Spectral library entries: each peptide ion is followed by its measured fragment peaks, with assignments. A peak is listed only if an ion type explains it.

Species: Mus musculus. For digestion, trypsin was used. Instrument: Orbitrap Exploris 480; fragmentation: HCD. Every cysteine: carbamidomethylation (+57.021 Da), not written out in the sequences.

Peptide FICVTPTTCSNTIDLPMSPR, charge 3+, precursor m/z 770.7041
120.0808 231 imm(F)
133.0427 239 imm(C(cam))
175.1194 113 y1
232.1107 104 internal CV-28
233.1654 353 a2
260.1075 89 internal CV
261.1605 170 b2
272.1720 113 y2
294.1534 169 y5^2
359.2029 98 y3
361.1566 160 internal CVT
421.1911 341 b3
520.2634 76 b4
587.2967 999 y5
621.3091 141 b5
700.3830 385 y6
815.4078 817 y7
895.9242 71 y16^2
928.4950 322 y8
1029.5426 137 y9
Reliability: confident, 99%